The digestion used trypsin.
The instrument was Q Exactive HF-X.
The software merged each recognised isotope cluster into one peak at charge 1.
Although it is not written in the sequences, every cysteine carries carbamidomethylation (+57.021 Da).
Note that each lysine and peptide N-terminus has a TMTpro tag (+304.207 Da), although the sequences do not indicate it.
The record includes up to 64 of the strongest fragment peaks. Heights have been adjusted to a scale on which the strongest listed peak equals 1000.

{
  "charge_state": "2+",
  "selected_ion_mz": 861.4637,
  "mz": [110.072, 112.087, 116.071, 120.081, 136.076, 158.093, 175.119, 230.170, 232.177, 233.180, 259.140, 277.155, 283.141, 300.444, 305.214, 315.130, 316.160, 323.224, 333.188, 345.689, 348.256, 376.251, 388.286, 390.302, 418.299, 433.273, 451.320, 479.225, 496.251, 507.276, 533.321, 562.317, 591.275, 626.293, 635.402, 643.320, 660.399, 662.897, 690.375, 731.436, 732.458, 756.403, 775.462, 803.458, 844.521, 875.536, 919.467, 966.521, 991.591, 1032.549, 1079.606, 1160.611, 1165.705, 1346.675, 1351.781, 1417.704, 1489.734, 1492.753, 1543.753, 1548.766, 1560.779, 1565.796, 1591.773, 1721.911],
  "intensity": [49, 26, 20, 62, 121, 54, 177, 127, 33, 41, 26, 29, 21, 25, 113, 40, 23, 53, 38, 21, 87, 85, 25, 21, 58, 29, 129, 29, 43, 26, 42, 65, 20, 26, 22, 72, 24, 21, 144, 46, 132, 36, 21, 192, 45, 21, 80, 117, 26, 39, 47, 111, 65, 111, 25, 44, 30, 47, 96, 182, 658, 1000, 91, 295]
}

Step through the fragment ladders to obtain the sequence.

Given a precursor m/z of 861.4637 and a charge of 2+, the neutral mass equals 1720.913 Da.

Reading from the C-terminal end, the y series starts at water plus a proton (19.018):
y1 175.119: +156.101 = R
y3 333.188: +158.069 = a gap that fits A + S, or G + T (order open)
y4 496.251: +163.063 = Y
y5 643.320: +147.069 = F
y6 756.403: +113.083 = L/I
y7 919.467: +163.064 = Y
y8 1032.549: +113.082 = L/I
y9 1160.611: +128.062 = Q
y 1346.675: +186.064 = a gap that fits W, or A + D, or E + G (order open)
From the last y ion to the intact peptide (MH+): 375.25 = A with the terminal +304.21

The b series goes from the N-terminus, and its starting value is a proton (1.007):
b1 376.251: +375.244 = A with the terminal +304.21
b2 433.273: +57.022 = G
b3 562.317: +129.044 = E
b4 690.375: +128.058 = Q
b5 803.458: +113.083 = L/I
b6 966.521: +163.063 = Y
b7 1079.606: +113.085 = L/I

Together the steps give AGEQLYLFY{158.069}R, with each open stretch written as its mass. Each L may be isoleucine.

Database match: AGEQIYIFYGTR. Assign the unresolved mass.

GT accounts for the 158.069 gap (calc. 158.069).
Calculated mass 1720.911 Da; observed 1720.913 Da.

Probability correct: 99%
Fragment annotation:
immonium R-NH3: 112.087
immonium F: 120.081
immonium Y: 136.076
y1-NH3: 158.093
y1: 175.119
y2-NH3: 259.140
whole tag: 305.214
int(GEQ): 315.130
y3-NH3: 316.160
y3: 333.188
a1: 348.256
b1: 376.251
b2: 433.273
y4-NH3: 479.225
y4: 496.251
b3: 562.317
y5-NH3: 626.293
y5: 643.320
b4: 690.375
y6: 756.403
a5: 775.462
b5: 803.458
y7: 919.467
b6: 966.521
y8: 1032.549
b7: 1079.606
y9: 1160.611
y11: 1346.675
p: 1721.911